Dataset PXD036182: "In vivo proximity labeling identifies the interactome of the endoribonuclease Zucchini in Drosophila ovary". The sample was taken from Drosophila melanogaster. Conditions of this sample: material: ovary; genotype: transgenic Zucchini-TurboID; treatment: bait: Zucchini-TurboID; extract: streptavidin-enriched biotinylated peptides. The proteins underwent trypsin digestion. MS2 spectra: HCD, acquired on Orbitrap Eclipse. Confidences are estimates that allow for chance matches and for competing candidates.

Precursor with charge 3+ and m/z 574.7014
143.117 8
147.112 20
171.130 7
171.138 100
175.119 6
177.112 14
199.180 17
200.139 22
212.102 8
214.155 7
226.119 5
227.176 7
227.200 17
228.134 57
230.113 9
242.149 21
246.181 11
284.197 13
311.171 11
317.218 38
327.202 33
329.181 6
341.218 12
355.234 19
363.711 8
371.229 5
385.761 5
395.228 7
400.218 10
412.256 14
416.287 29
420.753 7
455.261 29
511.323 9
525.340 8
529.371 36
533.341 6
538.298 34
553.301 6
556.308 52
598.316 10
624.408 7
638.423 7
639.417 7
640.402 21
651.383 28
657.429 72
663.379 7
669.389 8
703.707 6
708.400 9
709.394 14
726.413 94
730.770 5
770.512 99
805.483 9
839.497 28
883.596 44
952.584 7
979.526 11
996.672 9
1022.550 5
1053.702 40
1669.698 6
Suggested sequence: [Carbamidomethyl]-VAVQTLGLLLQLVAVK
ID confidence: 60%
Not ruled out: none
Neutral mass: 1721.082 Da
Peak assignments:
147.112 → y1
246.181 → y2
317.218 → y3
416.287 → y4
529.371 → y5
657.429 → y6
770.512 → y7
385.761 → y7++
883.596 → y8
996.672 → y9
1053.702 → y10
228.134 → b2
327.202 → b3
455.261 → b4
556.308 → b5
669.389 → b6
726.413 → b7
839.497 → b8
952.584 → b9
640.402 → y6-NH3
538.298 → b5-H2O
651.383 → b6-H2O
708.400 → b7-H2O
709.394 → b7-NH3
200.139 → a2
199.180 → int(LL-CO)
212.102 → int(QT-H2O)
214.155 → int(LQ-CO)
227.176 → int(LL)
230.113 → int(QT)
242.149 → int(LQ)
284.197 → int(LGL)
311.171 → int(VQT-H2O)
329.181 → int(VQT)
341.218 → int(QLV)
355.234 → int(LLQ)
400.218 → int(AVQT)
412.256 → int(QLVA)